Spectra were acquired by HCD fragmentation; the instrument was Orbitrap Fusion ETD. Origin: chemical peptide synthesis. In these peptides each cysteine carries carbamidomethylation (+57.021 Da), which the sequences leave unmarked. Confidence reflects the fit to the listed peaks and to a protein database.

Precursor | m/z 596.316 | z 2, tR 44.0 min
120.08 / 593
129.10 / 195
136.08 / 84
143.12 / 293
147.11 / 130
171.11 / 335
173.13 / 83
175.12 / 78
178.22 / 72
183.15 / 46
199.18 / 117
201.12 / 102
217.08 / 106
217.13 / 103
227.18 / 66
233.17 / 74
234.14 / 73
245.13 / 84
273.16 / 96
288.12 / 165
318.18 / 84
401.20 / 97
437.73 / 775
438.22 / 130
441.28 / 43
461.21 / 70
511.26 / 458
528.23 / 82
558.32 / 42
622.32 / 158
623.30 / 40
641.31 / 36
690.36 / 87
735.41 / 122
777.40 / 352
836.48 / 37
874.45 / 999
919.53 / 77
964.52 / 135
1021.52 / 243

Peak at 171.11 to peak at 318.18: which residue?
Between the peaks lies a gap of 147.07, matching phenylalanine (F), for which the residue mass is 147.07.

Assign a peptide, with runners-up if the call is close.
AVFPSLDDISK (confidence 0.99)

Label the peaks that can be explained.
120.08 [imm. F] | 129.10 [y1-H2O] | 143.12 [a2] | 147.11 [y1] | 171.11 [b2] | 173.13 [int. SL-CO] | 201.12 [int. SL] | 217.13 [int. FP-CO] | 234.14 [y2] | 245.13 [int. FP] | 318.18 [b3] | 437.73 [y8²⁺] | 438.22 [y8²⁺ iso1] | 511.26 [y9²⁺] | 528.23 [int. PSLDD] | 641.31 [int. PSLDDI] | 690.36 [y6] | 777.40 [y7] | 874.45 [y8] | 1021.52 [y9]

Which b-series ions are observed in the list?
b2 and b3.

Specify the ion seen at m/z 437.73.
The annotation at m/z 437.73 is y8²⁺, which stands for the last 8 residues (PSLDDISK), charge 2+.